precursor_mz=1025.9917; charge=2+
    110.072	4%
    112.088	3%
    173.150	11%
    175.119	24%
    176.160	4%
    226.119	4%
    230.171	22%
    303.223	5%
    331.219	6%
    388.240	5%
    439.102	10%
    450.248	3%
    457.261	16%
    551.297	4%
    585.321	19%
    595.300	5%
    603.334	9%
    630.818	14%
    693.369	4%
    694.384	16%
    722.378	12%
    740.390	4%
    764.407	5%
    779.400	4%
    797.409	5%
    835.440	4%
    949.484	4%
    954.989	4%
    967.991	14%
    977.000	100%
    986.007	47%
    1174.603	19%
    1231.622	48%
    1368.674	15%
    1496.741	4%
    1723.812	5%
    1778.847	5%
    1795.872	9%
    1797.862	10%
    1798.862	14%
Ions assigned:
m/z 110.072: Imm-H
m/z 112.088: Imm-R-NH3
m/z 175.119: y1
m/z 226.119: int PQ
m/z 230.171: whole tag
m/z 303.223: a1
m/z 331.219: b1
m/z 388.240: b2
m/z 450.248: y3
m/z 457.261: b3-H3PO4
m/z 551.297: y4
m/z 585.321: b4-H3PO4
m/z 595.300: b10-H3PO4^2
m/z 630.818: b11-H3PO4^2
m/z 693.369: y6
m/z 722.378: b5-H3PO4
m/z 764.407: y7
m/z 779.400: b6-H3PO4
m/z 835.440: y8
m/z 949.484: y9
m/z 977.000: precursor-H3PO4^2
m/z 1174.603: y11
m/z 1231.622: y12
m/z 1368.674: y13
m/z 1496.741: y14
Best hit: [+229.1629]-TGS[+79.9663]QHGPQNAAAATFQR
How sure: high, 99%
PTMs: a TMT 6/10/11-plex tag on the N-terminus and phosphorylation on S3
Backbone bonds with an ion: 13 of 16
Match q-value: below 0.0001

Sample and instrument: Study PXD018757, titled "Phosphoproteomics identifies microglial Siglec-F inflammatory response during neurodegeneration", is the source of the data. This sample is of Mus musculus origin. Sample details: method: TMT labelled, phosphopeptide enrichment, LC-MS/MS. Proteolysis was carried out with trypsin. The fragmentation method was HCD.